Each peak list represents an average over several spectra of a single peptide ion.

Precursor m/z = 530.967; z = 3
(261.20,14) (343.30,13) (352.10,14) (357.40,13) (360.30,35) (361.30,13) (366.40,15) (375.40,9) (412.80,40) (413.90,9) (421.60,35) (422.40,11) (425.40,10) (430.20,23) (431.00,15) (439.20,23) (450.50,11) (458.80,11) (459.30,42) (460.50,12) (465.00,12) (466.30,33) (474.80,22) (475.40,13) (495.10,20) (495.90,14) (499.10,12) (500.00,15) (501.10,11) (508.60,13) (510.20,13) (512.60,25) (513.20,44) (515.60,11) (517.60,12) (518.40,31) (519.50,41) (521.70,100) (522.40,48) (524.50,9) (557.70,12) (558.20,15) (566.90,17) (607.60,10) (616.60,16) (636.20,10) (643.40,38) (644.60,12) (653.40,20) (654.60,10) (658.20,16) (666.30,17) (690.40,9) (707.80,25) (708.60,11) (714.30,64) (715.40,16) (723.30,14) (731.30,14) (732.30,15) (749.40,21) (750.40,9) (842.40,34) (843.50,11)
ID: QKYDTIQALAVVNK
Estimated probability: 0.99
Modifications: none; Chemical formula: C71H119N19O22; Theoretical neutral mass: 1589.8777 Da; Protein match: Aspartate--tRNA ligase, cytoplasmic (dps1, O74407); Residues: 130-143; Taxon: Schizosaccharomyces pombe
What each peak is: 261.20 is y2, 360.30 is y3, 375.40 is b6++, 421.60 is y8++, 439.20 is b7++, 459.30 is y4, 474.80 is b8++, 522.40 is b9-H2O++, 566.90 is b10++, 616.60 is b11++, 636.20 is b5, 643.40 is y6, 644.60 is y6 M+1, 749.40 is b6, 750.40 is b6 M+1, 842.40 is y8, 843.50 is y8 M+1

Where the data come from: The origin of the sample is Schizosaccharomyces pombe. Fragmentation was carried out by CID. MS2 resolution: low (0.5 m/z tolerance).